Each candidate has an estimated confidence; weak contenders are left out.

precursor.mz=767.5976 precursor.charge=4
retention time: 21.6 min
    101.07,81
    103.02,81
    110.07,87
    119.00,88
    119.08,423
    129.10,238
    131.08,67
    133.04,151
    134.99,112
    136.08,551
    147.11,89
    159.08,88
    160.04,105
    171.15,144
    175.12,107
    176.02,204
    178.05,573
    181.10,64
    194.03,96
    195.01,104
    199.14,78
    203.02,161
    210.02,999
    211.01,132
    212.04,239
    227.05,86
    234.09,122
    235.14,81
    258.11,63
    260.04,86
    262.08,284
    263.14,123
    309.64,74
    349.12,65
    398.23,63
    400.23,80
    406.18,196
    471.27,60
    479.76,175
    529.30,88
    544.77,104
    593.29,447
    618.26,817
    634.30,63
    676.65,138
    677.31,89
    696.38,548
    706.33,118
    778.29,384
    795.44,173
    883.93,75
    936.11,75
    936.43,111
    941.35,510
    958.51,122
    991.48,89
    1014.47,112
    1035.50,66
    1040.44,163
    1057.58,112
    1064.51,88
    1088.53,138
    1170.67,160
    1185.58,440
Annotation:
y5+ 618.26
imm. Y 136.08
y7+ 941.35
y6+ 778.29
b2+ 262.08
y3+ 406.18
y8+ 1040.44
imm. C(cam) 133.04
b17+++ 676.65
a2+ 234.09
b17++ 1014.47
y1+ 175.12
imm. H 110.07
imm. Q 101.07
y23+++ 936.11
y5++ 309.64
b3+ 349.12
Best match: TC(+57.02)SVNLANKHFVFHDEQVYC(+57.02)PDC(+57.02)AR (prob. 90%)
Mods: carbamidomethylation on C2, carbamidomethylation on C20 and carbamidomethylation on C23
Formula: C131H195N39O41S3
Calculated monoisotopic mass: 3066.3535 Da
Precursor error: +2.5 ppm
Explained intensity: 33%
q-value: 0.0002
Protein match: Four and a half LIM domains 4 (Fhl4, Q8CDC8)
Protein positions: 253-277
Species: Mus musculus

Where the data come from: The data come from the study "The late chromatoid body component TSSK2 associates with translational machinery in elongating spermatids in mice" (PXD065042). The sample originates from Mus musculus. Conditions of this sample: strain: C57BL/6; material: testis lysate; treatment: anti-TSSK2 immunoprecipitation; extract: co-immunoprecipitation on Protein G beads. Cleaved with trypsin. MS/MS on Q Exactive HF, fragmentation by HCD.